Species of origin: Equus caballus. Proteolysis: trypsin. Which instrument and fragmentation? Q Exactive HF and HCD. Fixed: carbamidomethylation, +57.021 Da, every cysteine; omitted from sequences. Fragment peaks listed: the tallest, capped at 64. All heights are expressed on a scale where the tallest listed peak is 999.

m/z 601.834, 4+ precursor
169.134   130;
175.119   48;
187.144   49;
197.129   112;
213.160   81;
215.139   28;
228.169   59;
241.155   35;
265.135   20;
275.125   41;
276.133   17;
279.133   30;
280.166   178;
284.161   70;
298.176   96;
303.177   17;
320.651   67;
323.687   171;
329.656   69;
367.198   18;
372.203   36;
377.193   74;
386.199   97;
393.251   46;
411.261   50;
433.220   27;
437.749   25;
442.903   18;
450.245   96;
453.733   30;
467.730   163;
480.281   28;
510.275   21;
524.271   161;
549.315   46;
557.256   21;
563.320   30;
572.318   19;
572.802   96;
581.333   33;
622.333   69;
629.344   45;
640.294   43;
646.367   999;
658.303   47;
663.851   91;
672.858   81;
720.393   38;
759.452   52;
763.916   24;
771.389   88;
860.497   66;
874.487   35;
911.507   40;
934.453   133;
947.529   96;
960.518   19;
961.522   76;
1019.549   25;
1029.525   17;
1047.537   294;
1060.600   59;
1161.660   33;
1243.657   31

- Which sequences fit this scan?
    HHGPQTLYLPVTLSTIPVFQR (prob. 0.99)

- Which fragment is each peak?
  175.119 [y1], 303.177 [y2], 450.245 [y3], 549.315 [y4], 646.367 [y5], 323.687 [y5²⁺], 759.452 [y6], 860.497 [y7], 947.529 [y8], 1161.660 [y10], 581.333 [y10²⁺], 275.125 [b2], 557.256 [b5], 279.133 [b5²⁺], 658.303 [b6], 329.656 [b6²⁺], 771.389 [b7], 386.199 [b7²⁺], 934.453 [b8], 467.730 [b8²⁺], 1047.537 [b9], 524.271 [b9²⁺], 572.802 [b10²⁺], 1243.657 [b11], 622.333 [b11²⁺], 672.858 [b12²⁺], 433.220 [y3-NH3], 629.344 [y5-NH3], 640.294 [b6-H2O], 320.651 [b6-H2O²⁺], 377.193 [b7-H2O²⁺], 1029.525 [b9-H2O], 663.851 [b12-H2O²⁺], 720.393 [b13-H2O²⁺], 763.916 [b14-H2O²⁺], 169.134 [internal PV-CO], 187.144 [internal TL-CO], 197.129 [internal PV], 215.139 [internal TL], 276.133 [internal FQ], 280.166 [internal PVT-H2O], 298.176 [internal PVT], 411.261 [internal LPVT]

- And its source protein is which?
  Neutral alpha-glucosidase AB (GANAB, F7C4H8), residues 807 to 827.

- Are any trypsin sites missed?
  None.